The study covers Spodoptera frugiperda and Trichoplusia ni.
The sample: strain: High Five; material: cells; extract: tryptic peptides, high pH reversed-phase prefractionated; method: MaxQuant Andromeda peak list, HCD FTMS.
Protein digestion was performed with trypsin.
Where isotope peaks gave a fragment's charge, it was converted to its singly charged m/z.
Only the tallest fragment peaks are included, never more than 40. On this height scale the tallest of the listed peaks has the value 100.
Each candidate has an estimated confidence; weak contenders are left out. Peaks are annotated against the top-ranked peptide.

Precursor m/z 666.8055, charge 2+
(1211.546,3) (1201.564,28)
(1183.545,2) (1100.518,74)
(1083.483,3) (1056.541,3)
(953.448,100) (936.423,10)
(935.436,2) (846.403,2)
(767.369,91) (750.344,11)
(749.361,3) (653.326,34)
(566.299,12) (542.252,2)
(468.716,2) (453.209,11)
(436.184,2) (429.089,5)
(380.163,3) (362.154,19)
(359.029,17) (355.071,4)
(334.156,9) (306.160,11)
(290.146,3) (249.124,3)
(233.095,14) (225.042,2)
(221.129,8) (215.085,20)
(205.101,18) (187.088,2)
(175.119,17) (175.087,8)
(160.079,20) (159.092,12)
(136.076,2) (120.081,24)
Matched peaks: y1 +R at 175.119; y2 +D at 290.146; y3 +Y at 453.209; y4 +L at 566.299; y5 +S at 653.326; y6 +N at 767.369; y7 +W at 953.448; y8 +F at 1100.518; y9 +T at 1201.564; b2 +MT at 233.095; b3 +F at 380.163; y3-NH3 at 436.184; y6-H2O at 749.361; y6-NH3 at 750.344; y7-H2O at 935.436; y7-NH3 at 936.423; y7-NH3 2+ at 468.716; y8-NH3 at 1083.483; y8-NH3 2+ at 542.252; y9-H2O at 1183.545; b2-H2O at 215.085; b3-H2O at 362.154; a2 at 205.101; internal-TF-CO at 221.129; internal-TF at 249.124; internal-FW-CO at 306.160; internal-FW at 334.156; imm. F at 120.081; imm. Y at 136.076; imm. W at 159.092
Proposed sequence: MTFWNSLYDR (confidence 99%)
Elemental formula: C61H85N15O17S
Calculated monoisotopic mass: 1331.5969 Da
Error: -0.3 ppm
Protein: Esterase B1-like (LOC113502887, A0A7E5WJF2)
Protein's organism: Trichoplusia ni
Measured neutral mass: 1331.596 Da
Order not shown by the fragments: none